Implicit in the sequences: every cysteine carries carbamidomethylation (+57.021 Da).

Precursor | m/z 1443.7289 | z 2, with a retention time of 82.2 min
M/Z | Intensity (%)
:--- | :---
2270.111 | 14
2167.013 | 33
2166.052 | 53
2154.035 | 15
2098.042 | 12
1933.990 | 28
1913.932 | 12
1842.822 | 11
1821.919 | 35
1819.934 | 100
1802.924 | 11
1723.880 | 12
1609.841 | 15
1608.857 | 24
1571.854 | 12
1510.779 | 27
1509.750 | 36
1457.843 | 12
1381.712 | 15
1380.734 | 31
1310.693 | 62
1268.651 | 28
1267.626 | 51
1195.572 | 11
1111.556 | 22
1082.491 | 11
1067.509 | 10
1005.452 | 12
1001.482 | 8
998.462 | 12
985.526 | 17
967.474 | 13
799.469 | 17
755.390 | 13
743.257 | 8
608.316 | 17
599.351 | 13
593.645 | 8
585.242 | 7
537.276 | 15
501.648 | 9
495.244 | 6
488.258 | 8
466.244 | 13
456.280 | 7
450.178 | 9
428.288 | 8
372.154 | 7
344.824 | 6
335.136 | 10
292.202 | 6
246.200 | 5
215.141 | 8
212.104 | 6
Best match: TILGAYNGYNPNVEIGVLNEFAAGAYR
Reliability: very strong, 99%
Modified residues: none; Formula: C131H196N34O40; Explained intensity: 46%; Bond coverage: 15 of 26; Precursor neutral mass: 2885.443 Da
Peak assignments: 1819.93 is y17, 1267.63 is y12, 1509.75 is y14, 1380.73 is y13, 1933.99 is y18, 1608.86 is y15, 1111.56 is y10, 608.32 is y6, 2154.04 is y20, 537.28 is y5, 755.39 is y7, 967.47 is y18^2+, 466.24 is y4, 998.46 is y9, 1802.92 is y17-NH3, 1067.51 is b10, 335.14 is internal-YNG, 428.29 is a5, 215.14 is b2, 456.28 is b5, 212.10 is internal-NP

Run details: Protease: trypsin. Peptides were fragmented with HCD.